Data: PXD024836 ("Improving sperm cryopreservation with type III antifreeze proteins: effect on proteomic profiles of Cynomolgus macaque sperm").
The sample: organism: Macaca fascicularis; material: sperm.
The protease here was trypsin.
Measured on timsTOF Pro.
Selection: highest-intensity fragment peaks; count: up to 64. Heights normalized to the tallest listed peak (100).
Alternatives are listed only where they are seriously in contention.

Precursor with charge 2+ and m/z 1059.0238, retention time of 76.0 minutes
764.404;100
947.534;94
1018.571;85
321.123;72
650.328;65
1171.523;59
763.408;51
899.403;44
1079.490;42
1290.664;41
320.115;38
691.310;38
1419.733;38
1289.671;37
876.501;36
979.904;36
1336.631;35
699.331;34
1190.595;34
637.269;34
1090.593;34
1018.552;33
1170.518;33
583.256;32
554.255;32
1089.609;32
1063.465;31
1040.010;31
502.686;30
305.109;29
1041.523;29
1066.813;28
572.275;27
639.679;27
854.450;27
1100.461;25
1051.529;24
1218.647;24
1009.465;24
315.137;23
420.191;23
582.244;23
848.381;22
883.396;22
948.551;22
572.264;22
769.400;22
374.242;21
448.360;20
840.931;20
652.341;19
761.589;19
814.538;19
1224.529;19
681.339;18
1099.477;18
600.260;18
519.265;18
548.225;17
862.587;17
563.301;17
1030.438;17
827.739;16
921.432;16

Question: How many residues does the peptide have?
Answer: Its length is 20 residues.

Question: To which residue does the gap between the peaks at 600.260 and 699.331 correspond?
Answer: Gap 99.071: valine (V), residue mass 99.068.

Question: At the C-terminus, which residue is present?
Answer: That is lysine (K).

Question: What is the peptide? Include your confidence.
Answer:
#1 YSSVYVEAEAAALLSDTSLK (confident, 99%)

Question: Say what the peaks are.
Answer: 320.115 [b3-H2O+]; 563.301 [y5+]; 572.264 [a5+]; 582.244 [b5-H2O+]; 600.260 [b5+]; 650.328 [y6+]; 699.331 [b6+]; 763.408 [y7+]; 840.931 [y16++]; 876.501 [y8+]; 899.403 [b8+]; 947.534 [y9+]; 1018.571 [y10+]; 1089.609 [y11+]; 1099.477 [b10+]; 1170.518 [b11+]; 1218.647 [y12+]; 1289.671 [y13+]; 1290.664 [y13+ 13C]; 1336.631 [b13-H2O+]

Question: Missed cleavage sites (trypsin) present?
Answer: None were missed.

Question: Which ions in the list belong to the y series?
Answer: y5, y6, y7, y8, y9, y10, y11, y12, y13 and y16.

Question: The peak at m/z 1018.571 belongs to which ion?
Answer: m/z 1018.571 is due to y10+, that is, the last 10 residues (AALLSDTSLK), charge 1+.

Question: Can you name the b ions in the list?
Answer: b5, b6, b8, b10 and b11.